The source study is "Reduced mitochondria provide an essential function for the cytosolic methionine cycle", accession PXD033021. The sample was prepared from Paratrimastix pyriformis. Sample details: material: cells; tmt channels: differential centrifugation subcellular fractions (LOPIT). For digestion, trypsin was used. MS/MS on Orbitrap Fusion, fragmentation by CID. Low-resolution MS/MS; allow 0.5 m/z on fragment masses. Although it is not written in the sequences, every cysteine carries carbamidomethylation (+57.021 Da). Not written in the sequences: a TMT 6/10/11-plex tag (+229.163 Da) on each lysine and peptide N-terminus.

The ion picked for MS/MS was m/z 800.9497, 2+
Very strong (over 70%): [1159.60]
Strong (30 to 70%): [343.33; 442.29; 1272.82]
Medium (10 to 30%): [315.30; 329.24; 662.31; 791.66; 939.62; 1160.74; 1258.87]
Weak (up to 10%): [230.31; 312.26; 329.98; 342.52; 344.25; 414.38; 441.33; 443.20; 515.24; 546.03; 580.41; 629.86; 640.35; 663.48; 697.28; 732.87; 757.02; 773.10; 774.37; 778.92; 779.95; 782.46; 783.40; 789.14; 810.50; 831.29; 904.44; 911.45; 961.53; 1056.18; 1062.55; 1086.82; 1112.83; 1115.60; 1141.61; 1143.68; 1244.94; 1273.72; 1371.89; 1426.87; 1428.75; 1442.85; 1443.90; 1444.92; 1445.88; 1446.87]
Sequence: LVPTGLEFGEPGR (firm, 99%)
Modified residues: only the fixed ones
Cleavages seen: 10 of 12
Measured neutral mass: 1599.885 Da
Peak annotations: 312.26 = y3-NH3, 315.30 = a1, 329.24 = y3, 343.33 = b1, 414.38 = a2, 442.29 = b2, 443.20 = b2 isotope, 662.31 = y6, 663.48 = y6 isotope, 774.37 = y7-NH3, 810.50 = b6, 939.62 = b7, 961.53 = y9, 1062.55 = y10, 1086.82 = b8, 1141.61 = y11-H2O, 1143.68 = b9, 1159.60 = y11, 1160.74 = y11 isotope, 1258.87 = y12, 1272.82 = b10, 1273.72 = b10 isotope, 1426.87 = b12